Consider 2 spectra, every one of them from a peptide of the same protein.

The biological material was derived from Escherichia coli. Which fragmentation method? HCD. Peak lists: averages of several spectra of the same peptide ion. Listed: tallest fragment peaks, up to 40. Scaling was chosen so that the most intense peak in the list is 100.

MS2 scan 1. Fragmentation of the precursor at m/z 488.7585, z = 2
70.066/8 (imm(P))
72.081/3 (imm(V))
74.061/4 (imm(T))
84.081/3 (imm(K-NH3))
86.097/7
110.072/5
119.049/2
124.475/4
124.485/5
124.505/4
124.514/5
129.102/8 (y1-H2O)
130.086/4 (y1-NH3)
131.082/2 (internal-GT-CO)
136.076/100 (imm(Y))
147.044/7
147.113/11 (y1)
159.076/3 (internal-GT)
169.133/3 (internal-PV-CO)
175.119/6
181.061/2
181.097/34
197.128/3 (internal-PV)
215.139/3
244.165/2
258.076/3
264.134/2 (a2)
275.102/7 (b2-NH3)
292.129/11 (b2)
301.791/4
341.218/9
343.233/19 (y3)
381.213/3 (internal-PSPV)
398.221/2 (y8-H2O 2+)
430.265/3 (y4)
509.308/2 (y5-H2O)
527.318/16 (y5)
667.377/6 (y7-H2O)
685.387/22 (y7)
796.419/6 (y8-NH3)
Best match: YQGTPSPVK, probability 99%

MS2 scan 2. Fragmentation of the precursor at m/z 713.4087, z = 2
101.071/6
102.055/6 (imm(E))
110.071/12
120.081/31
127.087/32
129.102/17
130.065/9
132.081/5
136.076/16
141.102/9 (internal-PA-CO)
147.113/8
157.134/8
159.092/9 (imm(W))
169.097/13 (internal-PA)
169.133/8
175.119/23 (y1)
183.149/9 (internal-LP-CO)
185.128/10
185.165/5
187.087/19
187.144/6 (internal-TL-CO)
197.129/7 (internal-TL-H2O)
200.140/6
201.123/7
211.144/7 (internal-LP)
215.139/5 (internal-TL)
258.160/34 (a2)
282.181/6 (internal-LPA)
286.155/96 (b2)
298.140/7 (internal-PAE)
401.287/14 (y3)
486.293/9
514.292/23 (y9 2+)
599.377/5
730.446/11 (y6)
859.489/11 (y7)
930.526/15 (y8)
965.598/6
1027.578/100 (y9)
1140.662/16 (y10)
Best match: VWLPAETLDLIR, probability 99%

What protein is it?
Isocitrate dehydrogenase [NADP] (icd, P08200).

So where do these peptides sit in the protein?
VWLPAETLDLIR (82-93), YQGTPSPVK (134-142).

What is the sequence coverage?
21 out of 416 residues (5%).